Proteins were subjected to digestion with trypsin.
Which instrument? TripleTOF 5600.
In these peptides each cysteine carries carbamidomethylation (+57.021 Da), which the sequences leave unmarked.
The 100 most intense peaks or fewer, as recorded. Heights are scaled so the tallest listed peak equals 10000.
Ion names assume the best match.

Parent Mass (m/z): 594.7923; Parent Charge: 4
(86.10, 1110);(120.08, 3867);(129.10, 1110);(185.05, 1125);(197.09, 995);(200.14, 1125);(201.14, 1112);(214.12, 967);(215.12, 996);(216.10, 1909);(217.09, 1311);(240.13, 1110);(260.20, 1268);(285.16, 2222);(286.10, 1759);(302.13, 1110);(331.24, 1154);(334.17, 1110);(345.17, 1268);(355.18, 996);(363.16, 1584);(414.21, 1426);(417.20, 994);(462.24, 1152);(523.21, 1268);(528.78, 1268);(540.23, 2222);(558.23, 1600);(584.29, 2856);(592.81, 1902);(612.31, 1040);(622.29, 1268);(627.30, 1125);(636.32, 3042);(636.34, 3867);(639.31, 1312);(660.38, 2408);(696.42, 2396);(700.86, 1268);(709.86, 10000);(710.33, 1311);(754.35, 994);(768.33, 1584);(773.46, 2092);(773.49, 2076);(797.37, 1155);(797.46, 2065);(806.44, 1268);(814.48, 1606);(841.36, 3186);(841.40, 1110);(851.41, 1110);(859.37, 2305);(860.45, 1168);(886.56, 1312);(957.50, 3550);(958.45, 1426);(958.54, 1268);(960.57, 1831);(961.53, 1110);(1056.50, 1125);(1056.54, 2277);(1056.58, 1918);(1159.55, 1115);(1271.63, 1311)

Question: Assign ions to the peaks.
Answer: 260.20 y(2) +LK, 331.24 y(3) +A, 797.46 y(7), 957.50 y(8) +C, 1056.54 y(9) +V, 528.78 y(9)++, 592.81 y(10)++ +Q, 1271.63 y(11) +S, 636.32 y(11)++, 709.86 y(12)++ +F, 214.12 b(2) +VN, 285.16 b(3) +A, 414.21 b(4) +E, 859.37 b(9), 958.45 b(10) +V, 215.12 y(4)-NH3++, 584.29 y(10)-NH3++, 700.86 y(12)-H2O++, 851.41 y(15)-H2O++, 540.23 b(6)-H2O, 639.31 b(7)-H2O, 754.35 b(8)-H2O, 841.36 b(9)-H2O, 302.13 internal-SVD, 363.16 internal-FSQ, 462.24 internal-VFSQ, 86.10 Imm-L/I, 120.08 Imm-F

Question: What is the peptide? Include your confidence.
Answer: {"VNAEGSVDSVFSQVCTHLDALK": 0.99}

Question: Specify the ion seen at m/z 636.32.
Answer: That's y(11)++ at m/z 636.32, in other words the last 11 residues (SQVCTHLDALK), charge 2+.

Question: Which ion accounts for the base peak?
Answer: At m/z 709.86 the ion is y(12)++, which denotes the last 12 residues (FSQVCTHLDALK), charge 2+.

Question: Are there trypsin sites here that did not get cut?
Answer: None.

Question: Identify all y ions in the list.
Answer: y2, y3, y7, y8, y9, y10, y11 and y12.